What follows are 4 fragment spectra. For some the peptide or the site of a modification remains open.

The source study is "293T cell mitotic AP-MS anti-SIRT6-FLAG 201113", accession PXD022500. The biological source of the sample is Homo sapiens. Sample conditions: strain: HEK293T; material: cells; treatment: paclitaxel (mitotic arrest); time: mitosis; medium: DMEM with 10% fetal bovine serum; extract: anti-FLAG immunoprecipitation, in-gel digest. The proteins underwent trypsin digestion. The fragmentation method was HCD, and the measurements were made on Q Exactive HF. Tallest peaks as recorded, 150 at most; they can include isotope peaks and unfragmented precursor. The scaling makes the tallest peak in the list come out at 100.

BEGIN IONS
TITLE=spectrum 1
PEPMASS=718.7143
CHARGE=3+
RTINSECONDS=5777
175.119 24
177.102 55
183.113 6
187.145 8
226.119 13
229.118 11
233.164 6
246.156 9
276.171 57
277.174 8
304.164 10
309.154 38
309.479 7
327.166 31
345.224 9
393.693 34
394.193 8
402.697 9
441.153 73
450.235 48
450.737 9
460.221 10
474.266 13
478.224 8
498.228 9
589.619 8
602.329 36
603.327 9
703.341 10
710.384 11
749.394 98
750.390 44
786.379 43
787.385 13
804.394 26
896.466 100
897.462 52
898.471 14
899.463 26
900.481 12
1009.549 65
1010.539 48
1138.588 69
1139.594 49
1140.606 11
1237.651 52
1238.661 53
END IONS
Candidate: [+57.0215]-FVSSPQTIVELFFQEVAR
Certainty: 0.60
Identified fragments: 175.12 = y1 | 246.16 = y2 | 345.22 = y3 | 474.27 = y4 | 602.33 = y5 | 749.39 = y6 | 896.47 = y7 | 1009.55 = y8 | 1138.59 = y9 | 1237.65 = y10 | 304.16 = b2 | 478.22 = b4 | 703.34 = b6 | 804.39 = b7 | 460.22 = b4-H2O | 786.38 = b7-H2O | 899.46 = b8-H2O | 177.10 = a1 | 276.17 = a2 | 450.24 = a4 | 226.12 = int PQ | 229.12 = int VE | 309.15 = int PQT-H2O | 327.17 = int PQT | 277.17 = a2 iso1 | 603.33 = y5 iso1 | 787.39 = b7-H2O iso1 | 897.46 = y7 iso1 | 898.47 = y7 iso2 | 1139.59 = y9 iso1 | 1140.61 = y9 iso2 | 1238.66 = y10 iso1

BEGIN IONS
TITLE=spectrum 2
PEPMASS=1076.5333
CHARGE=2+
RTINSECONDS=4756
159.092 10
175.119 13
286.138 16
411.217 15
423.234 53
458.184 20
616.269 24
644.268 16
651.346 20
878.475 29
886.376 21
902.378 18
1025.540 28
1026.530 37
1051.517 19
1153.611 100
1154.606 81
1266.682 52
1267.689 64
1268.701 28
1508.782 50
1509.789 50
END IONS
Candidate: [+57.0215]-LDDGWNQIQFNLLDFTR
Certainty: 0.60
Alternatives: LD[+57.0215]DGWNQIQFNLLDFTR, 0.10
Identified fragments, taking the likeliest candidate: 175.12 = y1 | 423.23 = y3 | 651.35 = y5 | 878.48 = y7 | 1025.54 = y8 | 1153.61 = y9 | 1266.68 = y10 | 1508.78 = y12 | 286.14 = b2 | 458.18 = b4 | 644.27 = b5 | 886.38 = b7 | 616.27 = a5 | 159.09 = imm(W) | 1154.61 = y9 iso1 | 1267.69 = y10 iso1 | 1268.70 = y10 iso2 | 1509.79 = y12 iso1

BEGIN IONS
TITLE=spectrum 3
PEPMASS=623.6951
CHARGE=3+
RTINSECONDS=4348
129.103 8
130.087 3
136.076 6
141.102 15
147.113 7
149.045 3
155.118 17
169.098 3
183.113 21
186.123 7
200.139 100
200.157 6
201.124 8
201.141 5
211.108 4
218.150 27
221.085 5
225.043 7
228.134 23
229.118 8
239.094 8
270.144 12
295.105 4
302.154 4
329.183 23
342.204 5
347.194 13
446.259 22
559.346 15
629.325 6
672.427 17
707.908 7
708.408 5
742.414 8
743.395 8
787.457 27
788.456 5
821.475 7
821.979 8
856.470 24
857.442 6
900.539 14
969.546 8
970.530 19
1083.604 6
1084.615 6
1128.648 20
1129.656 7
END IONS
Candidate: NINITK[+57.0215]DLLDLLVEAK
Certainty: 0.70
Identified fragments: 147.11 = y1 | 218.15 = y2 | 347.19 = y3 | 446.26 = y4 | 559.35 = y5 | 672.43 = y6 | 787.46 = y7 | 900.54 = y8 | 1128.65 = y10 | 707.91 = y12 2+ | 821.48 = y14 2+ | 228.13 = b2 | 969.55 = b8 | 129.10 = y1-H2O | 130.09 = y1-NH3 | 201.12 = y2-NH3 | 329.18 = y3-H2O | 211.11 = b2-NH3 | 200.14 = a2 | 229.12 = int DL | 342.20 = int DLL | 201.14 = a2 iso1 | 708.41 = y12 2+ iso1 | 788.46 = y7 iso1 | 821.98 = y14 2+ iso1 | 1129.66 = y10 iso1

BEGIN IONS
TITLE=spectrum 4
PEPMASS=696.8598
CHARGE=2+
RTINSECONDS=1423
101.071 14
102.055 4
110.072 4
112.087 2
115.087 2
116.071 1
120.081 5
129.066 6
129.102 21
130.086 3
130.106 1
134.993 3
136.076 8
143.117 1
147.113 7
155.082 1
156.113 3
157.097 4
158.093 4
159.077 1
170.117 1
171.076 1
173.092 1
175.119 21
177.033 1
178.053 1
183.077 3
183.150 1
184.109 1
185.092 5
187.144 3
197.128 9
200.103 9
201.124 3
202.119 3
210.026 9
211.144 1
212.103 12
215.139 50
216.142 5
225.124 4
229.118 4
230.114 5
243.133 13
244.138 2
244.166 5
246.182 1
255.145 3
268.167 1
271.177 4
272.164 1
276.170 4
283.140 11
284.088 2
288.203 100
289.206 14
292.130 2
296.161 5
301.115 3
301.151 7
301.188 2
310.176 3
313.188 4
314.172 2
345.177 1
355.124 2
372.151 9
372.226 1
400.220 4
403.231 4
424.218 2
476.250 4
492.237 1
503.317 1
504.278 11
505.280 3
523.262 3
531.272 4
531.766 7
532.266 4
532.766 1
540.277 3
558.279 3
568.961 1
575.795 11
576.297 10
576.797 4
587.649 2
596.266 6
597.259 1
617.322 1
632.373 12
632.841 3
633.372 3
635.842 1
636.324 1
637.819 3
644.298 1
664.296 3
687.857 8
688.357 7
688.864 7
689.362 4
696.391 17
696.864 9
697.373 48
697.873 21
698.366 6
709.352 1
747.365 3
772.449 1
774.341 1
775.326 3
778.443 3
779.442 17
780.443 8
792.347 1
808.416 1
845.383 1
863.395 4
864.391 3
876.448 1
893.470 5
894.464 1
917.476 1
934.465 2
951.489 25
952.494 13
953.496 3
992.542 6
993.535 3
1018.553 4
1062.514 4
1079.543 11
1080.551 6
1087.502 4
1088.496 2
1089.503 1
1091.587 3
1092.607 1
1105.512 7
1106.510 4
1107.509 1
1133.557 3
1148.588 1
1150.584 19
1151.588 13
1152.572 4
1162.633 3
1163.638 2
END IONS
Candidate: EIAQD[+57.0215]FKTDLR
Certainty: 0.90
Identified fragments: 175.12 = y1 | 288.20 = y2 | 403.23 = y3 | 504.28 = y4 | 632.37 = y5 | 779.44 = y6 | 951.49 = y7 | 476.25 = y7 2+ | 1079.54 = y8 | 540.28 = y8 2+ | 1150.58 = y9 | 575.80 = y9 2+ | 243.13 = b2 | 314.17 = b3 | 1105.51 = b9 | 158.09 = y1-NH3 | 271.18 = y2-NH3 | 934.47 = y7-NH3 | 1062.51 = y8-NH3 | 531.27 = y8-H2O 2+ | 531.77 = y8-NH3 2+ | 1133.56 = y9-NH3 | 225.12 = b2-H2O | 296.16 = b3-H2O | 424.22 = b4-H2O | 596.27 = b5-H2O | 1087.50 = b9-H2O | 102.06 = a1 | 215.14 = a2 | 687.86 = prec-H2O 2+ | 696.86 = prec 2+ | 200.10 = int AQ | 201.12 = int DL-CO | 229.12 = int DL | 276.17 = int FK | 301.12 = int QD[+57.0215] | 313.19 = int IAQ | 345.18 = int KTD | 372.15 = int AQD[+57.0215] | 101.07 = imm(Q) | 112.09 = imm(R-NH3) | 120.08 = imm(F) | 216.14 = a2 iso1 | 244.14 = b2 iso1 | 289.21 = y2 iso1 | 505.28 = y4 iso1 | 532.27 = y8-NH3 2+ iso1 | 532.77 = y8-NH3 2+ iso2 | 576.30 = y9 2+ iso1 | 576.80 = y9 2+ iso2 | 633.37 = y5 iso1 | 688.36 = prec-H2O 2+ iso1 | 688.86 = prec-H2O 2+ iso2 | 689.36 = prec-H2O 2+ iso3 | 780.44 = y6 iso1 | 952.49 = y7 iso1 | 953.50 = y7 iso2 | 1080.55 = y8 iso1 | 1088.50 = b9-H2O iso1 | 1089.50 = b9-H2O iso2 | 1106.51 = b9 iso1 | 1107.51 = b9 iso2 | 1151.59 = y9 iso1